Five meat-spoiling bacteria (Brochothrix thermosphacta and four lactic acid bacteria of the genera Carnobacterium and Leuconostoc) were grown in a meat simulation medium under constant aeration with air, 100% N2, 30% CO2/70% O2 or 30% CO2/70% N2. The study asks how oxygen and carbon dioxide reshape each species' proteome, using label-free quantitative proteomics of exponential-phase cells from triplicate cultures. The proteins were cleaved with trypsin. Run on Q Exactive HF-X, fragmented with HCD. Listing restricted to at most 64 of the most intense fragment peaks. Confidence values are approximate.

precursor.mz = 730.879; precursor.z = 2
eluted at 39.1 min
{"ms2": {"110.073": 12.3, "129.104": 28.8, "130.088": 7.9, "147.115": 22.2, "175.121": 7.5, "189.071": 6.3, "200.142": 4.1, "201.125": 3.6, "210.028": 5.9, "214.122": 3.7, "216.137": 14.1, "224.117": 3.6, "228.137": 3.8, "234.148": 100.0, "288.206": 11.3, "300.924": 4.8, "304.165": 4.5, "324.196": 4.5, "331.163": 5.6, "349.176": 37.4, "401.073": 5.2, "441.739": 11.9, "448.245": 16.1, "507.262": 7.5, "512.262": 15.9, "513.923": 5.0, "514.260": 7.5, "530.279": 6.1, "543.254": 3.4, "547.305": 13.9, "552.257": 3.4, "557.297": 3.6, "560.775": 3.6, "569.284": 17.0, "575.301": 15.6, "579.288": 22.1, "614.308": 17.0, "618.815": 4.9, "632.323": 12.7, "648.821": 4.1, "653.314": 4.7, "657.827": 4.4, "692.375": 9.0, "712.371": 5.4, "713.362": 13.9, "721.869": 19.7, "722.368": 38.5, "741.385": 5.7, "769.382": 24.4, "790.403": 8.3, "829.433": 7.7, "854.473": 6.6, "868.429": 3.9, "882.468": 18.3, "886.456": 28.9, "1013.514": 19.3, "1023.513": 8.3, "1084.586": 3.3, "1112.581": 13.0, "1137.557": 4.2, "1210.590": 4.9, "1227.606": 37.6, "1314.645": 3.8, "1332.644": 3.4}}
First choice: [Gln->pyro-Glu]-QLVNHGHIMVDSK - 99%
Formula: C63H101N19O19S
Cleavages seen: 11 of 12
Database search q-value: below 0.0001
From protein: Small ribosomal subunit protein uS4 (rpsD, A0AB35G0T1)
Location: 113-125
Measured neutral mass: 1459.743 Da
Residues the ladder does not order: Q1-L2
Fragment annotation: 147.115: y1 | 234.148: y2 | 349.176: y3 | 448.245: y4 | 579.288: y5 | 692.375: y6 | 829.433: y7 | 886.456: y8 | 1023.513: y9 | 512.262: y9^2 | 1137.557: y10 | 569.284: y10^2 | 618.815: y11^2 | 324.196: b3 | 575.301: b5 | 632.323: b6 | 769.382: b7 | 882.468: b8 | 441.739: b8^2 | 1013.514: b9 | 507.262: b9^2 | 1112.581: b10 | 1227.606: b11 | 614.308: b11^2 | 1314.645: b12 | 657.827: b12^2 | 129.104: y1-H2O | 130.088: y1-NH3 | 216.137: y2-H2O | 331.163: y3-H2O | 560.775: y10-NH3^2 | 1210.590: b11-NH3 | 648.821: b12-H2O^2 | 547.305: a5 | 741.385: a7 | 854.473: a8 | 1084.586: a10 | 721.869: p-H2O^2 | 722.368: p-NH3^2 | 214.122: VN internal | 110.073: H immonium